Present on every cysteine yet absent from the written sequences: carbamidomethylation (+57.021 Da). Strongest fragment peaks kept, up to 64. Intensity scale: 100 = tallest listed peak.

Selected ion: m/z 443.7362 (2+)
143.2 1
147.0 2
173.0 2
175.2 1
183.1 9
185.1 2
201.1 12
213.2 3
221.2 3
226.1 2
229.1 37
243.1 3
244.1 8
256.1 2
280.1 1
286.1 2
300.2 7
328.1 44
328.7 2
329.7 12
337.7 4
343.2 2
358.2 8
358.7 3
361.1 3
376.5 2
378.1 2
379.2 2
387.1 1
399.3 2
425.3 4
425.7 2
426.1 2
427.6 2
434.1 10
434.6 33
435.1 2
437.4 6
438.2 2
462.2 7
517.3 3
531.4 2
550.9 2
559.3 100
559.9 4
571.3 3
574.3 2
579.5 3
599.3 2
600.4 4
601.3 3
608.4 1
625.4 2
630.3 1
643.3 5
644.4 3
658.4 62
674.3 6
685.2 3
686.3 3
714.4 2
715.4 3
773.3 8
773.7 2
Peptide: LDVPSMPK - 99%
Monoisotopic mass: 885.4630 Da | Bonds covered: 6 of 7 | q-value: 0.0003 | Protein match: TolA protein (AB1Y20_022937, A0AB34JES2) | Position in protein: 293-300 | Precursor neutral mass: 885.458 Da | Residues whose order the peaks leave open: S5-M6
Identified fragments: 147.0: y1, 201.1: a2, 229.1: b2, 244.1: y2, 300.2: a3, 328.1: b3, 329.7: y6^2, 358.2: y3-NH3, 425.3: b4, 434.6: p-H2O^2, 462.2: y4, 559.3: y5, 625.4: b6-H2O, 643.3: b6, 658.4: y6, 773.3: y7

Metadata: Sample from Prymnesium parvum. Proteins were cut into peptides with trypsin. Data were collected with CID fragmentation on Orbitrap Fusion. Low-resolution MS/MS; allow 0.5 m/z on fragment masses.